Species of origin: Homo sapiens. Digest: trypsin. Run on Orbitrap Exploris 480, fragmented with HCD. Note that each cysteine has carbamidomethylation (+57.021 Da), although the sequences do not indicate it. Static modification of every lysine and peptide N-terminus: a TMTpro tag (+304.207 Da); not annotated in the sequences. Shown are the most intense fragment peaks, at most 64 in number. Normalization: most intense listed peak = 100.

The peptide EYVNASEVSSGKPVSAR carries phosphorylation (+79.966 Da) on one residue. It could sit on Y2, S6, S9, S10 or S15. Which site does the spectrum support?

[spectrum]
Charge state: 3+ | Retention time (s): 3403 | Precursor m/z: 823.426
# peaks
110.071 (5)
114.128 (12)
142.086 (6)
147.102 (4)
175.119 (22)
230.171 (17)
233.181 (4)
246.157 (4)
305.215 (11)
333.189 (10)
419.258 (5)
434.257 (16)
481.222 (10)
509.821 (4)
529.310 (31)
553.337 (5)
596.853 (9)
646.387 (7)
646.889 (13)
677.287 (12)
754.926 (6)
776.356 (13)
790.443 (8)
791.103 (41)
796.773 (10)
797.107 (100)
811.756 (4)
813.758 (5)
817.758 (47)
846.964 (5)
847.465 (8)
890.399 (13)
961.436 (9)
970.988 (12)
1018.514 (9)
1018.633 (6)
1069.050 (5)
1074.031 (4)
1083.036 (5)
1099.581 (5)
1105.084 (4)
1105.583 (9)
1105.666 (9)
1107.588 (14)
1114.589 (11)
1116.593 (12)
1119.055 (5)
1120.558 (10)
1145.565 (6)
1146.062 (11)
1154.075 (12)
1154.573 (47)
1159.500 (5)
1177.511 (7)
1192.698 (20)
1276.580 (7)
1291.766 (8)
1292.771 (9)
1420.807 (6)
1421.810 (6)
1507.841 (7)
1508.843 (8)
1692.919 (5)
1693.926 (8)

The residue carrying it is Y2: EY[Phospho]VNASEVSSGKPVSAR. Checked against b2 at 677.287, b3 at 776.356 and b4 at 890.399: Y2 fits, no fit for S6. Agreement with b3 at 776.356, b4 at 890.399 and y9 at 1192.698 is found for Y2 but not for S9. The ion evidence from b3 at 776.356, b4 at 890.399 and y9 at 1192.698 matches a modified Y2 and not a modification on S10.

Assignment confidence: very strong, 99%
Ions assigned: 175.119 y1; 246.157 y2; 333.189 y3; 529.310 y5; 1018.633 y7; 509.821 y7 2+; 1105.666 y8; 553.337 y8 2+; 1192.698 y9; 596.853 y9 2+; 1291.766 y10; 646.387 y10 2+; 1420.807 y11; 1507.841 y12; 1692.919 y14; 846.964 y14 2+; 434.257 b1; 677.287 b2; 776.356 b3; 890.399 b4; 961.436 b5; 1177.511 b7; 1276.580 b8; 1159.500 b7-H2O; 817.758 precursor-NH3 3+; 305.215 cleaved tag; 847.465 y14 2+ isotope; 1292.771 y10 isotope; 1421.810 y11 isotope; 1508.843 y12 isotope; 1693.926 y14 isotope